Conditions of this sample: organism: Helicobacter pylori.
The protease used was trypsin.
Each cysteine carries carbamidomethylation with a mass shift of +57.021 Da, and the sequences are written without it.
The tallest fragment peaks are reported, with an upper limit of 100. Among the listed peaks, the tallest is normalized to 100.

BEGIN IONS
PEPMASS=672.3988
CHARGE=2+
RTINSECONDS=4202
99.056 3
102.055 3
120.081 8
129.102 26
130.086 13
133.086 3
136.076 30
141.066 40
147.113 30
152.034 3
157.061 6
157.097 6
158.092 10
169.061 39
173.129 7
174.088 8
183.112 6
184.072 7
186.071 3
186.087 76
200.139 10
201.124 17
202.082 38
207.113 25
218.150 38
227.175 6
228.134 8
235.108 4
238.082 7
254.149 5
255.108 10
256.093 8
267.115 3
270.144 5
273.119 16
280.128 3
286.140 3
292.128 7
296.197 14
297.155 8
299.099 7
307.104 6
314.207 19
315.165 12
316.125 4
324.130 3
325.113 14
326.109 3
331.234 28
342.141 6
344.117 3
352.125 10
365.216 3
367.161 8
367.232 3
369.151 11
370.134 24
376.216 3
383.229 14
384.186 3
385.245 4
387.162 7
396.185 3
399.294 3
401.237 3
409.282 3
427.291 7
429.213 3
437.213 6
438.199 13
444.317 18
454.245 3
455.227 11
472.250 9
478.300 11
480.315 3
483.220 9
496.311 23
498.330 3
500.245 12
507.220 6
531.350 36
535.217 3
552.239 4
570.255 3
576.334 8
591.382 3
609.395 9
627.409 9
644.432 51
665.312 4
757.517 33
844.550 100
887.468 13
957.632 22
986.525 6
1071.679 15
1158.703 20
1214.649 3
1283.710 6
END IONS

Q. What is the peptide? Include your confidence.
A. ANSNLSILSLLAK, probability 0.99

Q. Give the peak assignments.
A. [(129.102, "y1-H2O"), (130.086, "y1-NH3"), (147.113, "y1"), (158.092, "a2"), (169.061, "b2-NH3"), (174.088, "internal-NS-CO"), (184.072, "internal-NS-H2O"), (186.087, "b2"), (200.139, "y2-H2O"), (201.124, "y2-NH3"), (202.082, "internal-NS"), (218.150, "y2"), (227.175, "internal-IL"), (228.134, "internal-NL"), (255.108, "b3-H2O"), (256.093, "b3-NH3"), (273.119, "b3"), (297.155, "internal-SNL-H2O"), (314.207, "y3-NH3"), (315.165, "internal-SNL"), (316.125, "internal-NSN"), (331.234, "y3"), (369.151, "b4-H2O"), (370.134, "b4-NH3"), (385.245, "internal-SLLA"), (387.162, "b4"), (401.237, "internal-SILS"), (427.291, "y4-NH3"), (429.213, "internal-NSNL"), (444.317, "y4"), (472.250, "a5"), (483.220, "b5-NH3"), (500.245, "b5"), (531.350, "y5"), (570.255, "b6-NH3"), (627.409, "y6-NH3"), (644.432, "y6"), (757.517, "y7"), (844.550, "y8"), (957.632, "y9"), (1071.679, "y10"), (1158.703, "y11")]

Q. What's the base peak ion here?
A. The signal at m/z 844.550 is annotated y8: the last 8 residues (SILSLLAK), charge 1+.

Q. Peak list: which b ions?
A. b2, b3, b4 and b5.

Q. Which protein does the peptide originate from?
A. Diaminopimelate decarboxylase (lysA, A0A7K1NYI4, Helicobacter pylori), residues 47 to 59.

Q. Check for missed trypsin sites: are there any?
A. There are none.